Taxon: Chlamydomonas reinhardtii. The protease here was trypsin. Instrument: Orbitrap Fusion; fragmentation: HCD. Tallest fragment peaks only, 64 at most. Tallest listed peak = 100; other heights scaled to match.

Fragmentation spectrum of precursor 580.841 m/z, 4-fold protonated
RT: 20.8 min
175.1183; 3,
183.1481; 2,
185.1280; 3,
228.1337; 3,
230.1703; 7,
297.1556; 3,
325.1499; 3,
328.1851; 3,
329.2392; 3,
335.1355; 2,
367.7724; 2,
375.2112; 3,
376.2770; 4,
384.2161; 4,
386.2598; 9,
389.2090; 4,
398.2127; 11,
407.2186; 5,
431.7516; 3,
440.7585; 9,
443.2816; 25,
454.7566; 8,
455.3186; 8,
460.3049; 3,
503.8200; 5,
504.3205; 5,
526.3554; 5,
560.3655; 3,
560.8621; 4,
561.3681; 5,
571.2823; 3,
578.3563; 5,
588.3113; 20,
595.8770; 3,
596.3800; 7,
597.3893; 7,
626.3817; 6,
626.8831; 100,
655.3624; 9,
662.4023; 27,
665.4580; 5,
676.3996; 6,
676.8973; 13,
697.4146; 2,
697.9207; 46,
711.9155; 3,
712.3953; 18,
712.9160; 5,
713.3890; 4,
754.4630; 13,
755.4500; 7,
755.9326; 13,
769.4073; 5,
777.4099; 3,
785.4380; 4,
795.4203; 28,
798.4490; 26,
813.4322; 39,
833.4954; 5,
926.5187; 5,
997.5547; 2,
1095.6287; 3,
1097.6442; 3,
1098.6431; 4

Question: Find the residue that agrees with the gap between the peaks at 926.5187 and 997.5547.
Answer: A residue mass of 71.0371, that of alanine (A), matches the observed gap of 71.0360.

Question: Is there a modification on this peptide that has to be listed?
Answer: Modified: yes (a TMT 6/10/11-plex tag on the N-terminus and a TMT 6/10/11-plex tag on K11).

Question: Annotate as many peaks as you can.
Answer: 175.1183 = y1 | 588.3113 = y5 | 798.4490 = y7 | 578.3563 = y8++ | 626.8831 = y9++ | 662.4023 = y10++ | 697.9207 = y11++ | 754.4630 = y12++ | 833.4954 = y14++ | 329.2392 = b1 | 443.2816 = b2 | 655.3624 = b4 | 813.4322 = b6 | 926.5187 = b7 | 997.5547 = b8 | 571.2823 = y5-NH3 | 795.4203 = b6-H2O | 785.4380 = a6 | 185.1280 = LA internal | 455.3186 = PK(+229.16) internal | 526.3554 = APK(+229.16) internal | 597.3893 = AAPK(+229.16) internal | 665.4580 = PK(+229.16)PI internal | 230.1703 = intact tag

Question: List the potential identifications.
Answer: (+229.16)-VNPDGTLAAPK(+229.16)PIPTNTR (secure, 99%)

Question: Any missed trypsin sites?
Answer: No missed cleavages.

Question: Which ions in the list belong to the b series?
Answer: b1, b2, b4, b6, b7 and b8.